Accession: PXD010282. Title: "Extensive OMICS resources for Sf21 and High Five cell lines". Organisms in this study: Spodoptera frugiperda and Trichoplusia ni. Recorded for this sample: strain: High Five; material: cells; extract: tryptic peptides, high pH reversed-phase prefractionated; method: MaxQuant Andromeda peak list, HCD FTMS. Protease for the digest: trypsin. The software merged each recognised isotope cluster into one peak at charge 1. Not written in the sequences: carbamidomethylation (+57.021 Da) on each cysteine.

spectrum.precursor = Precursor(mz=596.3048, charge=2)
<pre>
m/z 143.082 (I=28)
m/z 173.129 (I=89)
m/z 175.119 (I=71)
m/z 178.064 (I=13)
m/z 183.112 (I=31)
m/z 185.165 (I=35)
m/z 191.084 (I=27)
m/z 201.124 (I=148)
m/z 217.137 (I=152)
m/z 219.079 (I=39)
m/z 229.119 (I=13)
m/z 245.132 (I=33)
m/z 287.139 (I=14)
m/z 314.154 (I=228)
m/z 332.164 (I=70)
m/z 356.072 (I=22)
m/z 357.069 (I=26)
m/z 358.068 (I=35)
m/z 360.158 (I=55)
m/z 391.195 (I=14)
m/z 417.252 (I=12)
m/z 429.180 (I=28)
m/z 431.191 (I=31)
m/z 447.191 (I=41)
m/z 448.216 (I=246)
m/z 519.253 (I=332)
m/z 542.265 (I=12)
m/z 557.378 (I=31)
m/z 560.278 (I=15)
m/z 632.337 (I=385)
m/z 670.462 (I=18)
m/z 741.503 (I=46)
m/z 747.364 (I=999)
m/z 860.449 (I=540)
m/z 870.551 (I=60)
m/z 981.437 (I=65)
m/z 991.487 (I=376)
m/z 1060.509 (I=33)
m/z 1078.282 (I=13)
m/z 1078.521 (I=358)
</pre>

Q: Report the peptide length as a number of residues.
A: It contains 11 residues.

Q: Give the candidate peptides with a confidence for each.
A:
- LSMIDLAGSER	confident

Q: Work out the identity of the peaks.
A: {"a2": 173.13, "y1": 175.12, "b2-H2O": 183.11, "int(SM-CO)": 191.08, "b2": 201.12, "int(MI-CO)": 217.14, "int(SM)": 219.08, "int(ID)": 229.12, "int(MI)": 245.13, "b3-H2O": 314.15, "b3": 332.16, "int(MID)": 360.16, "y3": 391.20, "y4-NH3": 431.19, "int(SMID)": 447.19, "y4": 448.22, "y5": 519.25, "b5-H2O": 542.27, "b5": 560.28, "y6": 632.34, "y7": 747.36, "y8": 860.45, "y9": 991.49, "y10-H2O": 1060.51, "y10": 1078.52}

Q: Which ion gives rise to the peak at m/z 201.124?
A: The annotation at m/z 201.124 is b2, which stands for the first 2 residues (LS), charge 1+.

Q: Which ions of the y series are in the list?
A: y1, y3, y4, y5, y6, y7, y8, y9 and y10.

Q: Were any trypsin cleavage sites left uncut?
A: None were missed.

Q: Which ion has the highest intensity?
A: The ion at m/z 747.364 is y7, corresponding to the last 7 residues (DLAGSER), charge 1+.